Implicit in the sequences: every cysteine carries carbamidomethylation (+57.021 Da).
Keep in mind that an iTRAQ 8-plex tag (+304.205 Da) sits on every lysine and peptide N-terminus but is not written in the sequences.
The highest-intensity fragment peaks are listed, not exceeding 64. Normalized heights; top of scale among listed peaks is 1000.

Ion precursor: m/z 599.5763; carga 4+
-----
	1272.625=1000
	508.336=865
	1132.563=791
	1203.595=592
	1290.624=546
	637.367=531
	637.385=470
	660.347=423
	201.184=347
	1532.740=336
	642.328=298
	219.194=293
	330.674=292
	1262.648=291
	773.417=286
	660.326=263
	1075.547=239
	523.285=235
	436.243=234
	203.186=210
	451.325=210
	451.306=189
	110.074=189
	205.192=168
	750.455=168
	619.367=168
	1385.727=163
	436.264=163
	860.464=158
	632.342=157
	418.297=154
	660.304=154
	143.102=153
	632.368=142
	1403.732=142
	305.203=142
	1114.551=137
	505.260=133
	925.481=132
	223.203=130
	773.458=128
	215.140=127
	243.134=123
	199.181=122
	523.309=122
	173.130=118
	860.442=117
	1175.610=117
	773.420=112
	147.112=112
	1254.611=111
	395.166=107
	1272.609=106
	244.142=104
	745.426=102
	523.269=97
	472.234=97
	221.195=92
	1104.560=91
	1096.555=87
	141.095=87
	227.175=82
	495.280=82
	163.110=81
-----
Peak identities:
199.18,int(LL-CO)
227.18,int(LL)
243.13,int(LE)
330.67,b_3++
436.24,b_1+
451.33,y_1+
495.28,a_2+
508.34,y_2+
523.29,b_2+
619.37,y_3-H2O+
632.34,a_3+
632.37,y_9++
637.39,y_3+
642.33,b_3-H2O+
660.35,b_3+
745.43,a_4+
750.46,y_4+
773.42,b_4+
860.46,b_5+
1075.55,b_8+
1114.55,b_9-H2O+
1132.56,b_9+
1175.61,a_10+
1203.60,b_10+
1262.65,a_11+
1272.63,b_11-H2O+
1290.62,b_11+
1385.73,b_12-H2O+
1403.73,b_12+
1532.74,b_13+
Best match: MSHISTGGGASLELLEGK
Certainty: 99%
Other candidates: none
Modified residues: only the fixed ones | Formula: C89[13C]14H175N27[15N]2O33S | Monoisotopic mass: 2394.3038 Da | Error: -11.6 ppm | Bond coverage: 15 of 17

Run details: The sample was sourced from Arachis hypogaea. Sample details: run type: fraction series; material: shell; extract: high-pH reversed-phase peptide fraction; itraq channels: mixed treatment conditions. The digesting enzyme was trypsin. Recorded on TripleTOF 5600.